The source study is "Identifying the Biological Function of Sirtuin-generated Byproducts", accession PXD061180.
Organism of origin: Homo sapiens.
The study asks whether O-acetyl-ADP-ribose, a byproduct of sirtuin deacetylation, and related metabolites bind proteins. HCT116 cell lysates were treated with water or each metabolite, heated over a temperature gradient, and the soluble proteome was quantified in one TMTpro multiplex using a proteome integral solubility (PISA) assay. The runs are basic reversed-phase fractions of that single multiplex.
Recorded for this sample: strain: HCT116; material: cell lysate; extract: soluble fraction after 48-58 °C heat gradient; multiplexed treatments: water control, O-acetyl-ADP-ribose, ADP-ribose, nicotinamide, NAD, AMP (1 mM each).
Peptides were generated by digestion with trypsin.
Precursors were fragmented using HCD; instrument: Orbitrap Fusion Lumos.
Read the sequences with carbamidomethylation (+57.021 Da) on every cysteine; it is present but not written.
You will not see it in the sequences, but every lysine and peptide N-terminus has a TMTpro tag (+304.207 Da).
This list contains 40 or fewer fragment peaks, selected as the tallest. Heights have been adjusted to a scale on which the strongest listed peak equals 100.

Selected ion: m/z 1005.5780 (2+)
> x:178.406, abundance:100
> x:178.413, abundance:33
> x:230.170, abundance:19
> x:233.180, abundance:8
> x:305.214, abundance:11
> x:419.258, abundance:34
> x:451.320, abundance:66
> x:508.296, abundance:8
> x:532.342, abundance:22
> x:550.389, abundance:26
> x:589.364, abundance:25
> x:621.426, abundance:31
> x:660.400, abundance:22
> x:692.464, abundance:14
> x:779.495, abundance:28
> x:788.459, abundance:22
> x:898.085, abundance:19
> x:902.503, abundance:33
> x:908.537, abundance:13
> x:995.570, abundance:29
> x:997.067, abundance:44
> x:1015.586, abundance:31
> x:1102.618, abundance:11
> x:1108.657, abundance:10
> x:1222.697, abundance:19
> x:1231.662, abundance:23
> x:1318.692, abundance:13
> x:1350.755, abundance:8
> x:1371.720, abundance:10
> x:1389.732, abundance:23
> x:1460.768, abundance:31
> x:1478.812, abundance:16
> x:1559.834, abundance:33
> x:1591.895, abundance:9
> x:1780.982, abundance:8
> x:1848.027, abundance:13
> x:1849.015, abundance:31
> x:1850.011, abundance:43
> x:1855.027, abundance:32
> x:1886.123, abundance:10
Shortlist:
1. NLGAQNLSESAAVK, 99%
Modifications: only the fixed ones
Precursor error: +0.6 ppm
Matched intensity: 67%
Cleavages seen: 13 of 13
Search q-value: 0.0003
Protein match: Parkinson disease protein 7 (PARK7, Q99497)
Protein positions: 76-89
Species: Homo sapiens
Peptide ends: one end was not made by the enzyme
Order not fixed by the main ion series: none
Fragment matches:
ion	m/z
cleaved tag	305.214
b1	419.258
y1	451.320
b2	532.342
y2	550.389
b3	589.364
y3	621.426
b4	660.400
y4	692.464
y5	779.495
b5	788.459
b6	902.503
y6	908.537
y7	995.570
p-NH3^2	997.067
b7	1015.586
b8	1102.618
y8	1108.657
y9	1222.697
b9	1231.662
b10	1318.692
y10	1350.755
b11-H2O	1371.720
b11	1389.732
b12	1460.768
y12	1478.812
b13	1559.834
y13	1591.895